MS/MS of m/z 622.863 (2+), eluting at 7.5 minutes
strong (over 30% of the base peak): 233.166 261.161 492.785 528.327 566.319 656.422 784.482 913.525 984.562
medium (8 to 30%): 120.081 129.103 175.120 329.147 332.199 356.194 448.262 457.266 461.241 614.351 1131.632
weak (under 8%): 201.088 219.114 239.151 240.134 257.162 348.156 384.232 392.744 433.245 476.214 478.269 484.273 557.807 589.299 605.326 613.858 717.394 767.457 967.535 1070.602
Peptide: IFAEQKPQKR, firm
PTMs: none
Monoisotopic mass: 1243.7037 Da
Intensity explained: 94%
Bonds covered: 7 of 9
Protein match: Rubredoxin-oxygen oxidoreductase (roO, Q726B7)
Measured neutral mass: 1243.711 Da
Order not fixed by the main ion series: P7-K9
Peak assignments: 175.12 y1 | 528.33 y4 | 656.42 y5 | 784.48 y6 | 392.74 y6²⁺ | 913.53 y7 | 457.27 y7²⁺ | 984.56 y8 | 492.79 y8²⁺ | 1131.63 y9 | 566.32 y9²⁺ | 261.16 b2 | 332.20 b3 | 461.24 b4 | 589.30 b5 | 717.39 b6 | 1070.60 b9 | 767.46 y6-NH3 | 384.23 y6-NH3²⁺ | 448.26 y7-H2O²⁺ | 967.54 y8-NH3 | 484.27 y8-NH3²⁺ | 557.81 y9-NH3²⁺ | 233.17 a2 | 433.25 a4 | 613.86 precursor-H2O²⁺ | 614.35 precursor-NH3²⁺ | 201.09 AE internal | 219.11 FA internal | 257.16 QK internal | 329.15 AEQ internal | 348.16 FAE internal | 476.21 FAEQ internal | 120.08 Imm-F

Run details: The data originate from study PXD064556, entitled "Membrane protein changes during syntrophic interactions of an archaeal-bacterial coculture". Species listed for the study: Nitratidesulfovibrio vulgaris str. Hildenborough and Methanococcus maripaludis S2. The study examines how membrane proteins change when the methanogenic archaeon Methanococcus maripaludis grows in syntrophic coculture with the bacterium Desulfovibrio vulgaris. Monocultures of each partner and cocultures were grown anaerobically in CCMA medium to stationary phase, in 5 biological replicates each, and analysed by label-free proteomics. Recorded for this sample: material: whole cells; medium: CCMA medium, anaerobic, 37 °C; time: stationary phase. Enzymatic digestion was performed using trypsin. Mass spectrometer: Orbitrap Exploris 480. Fragmentation method: HCD.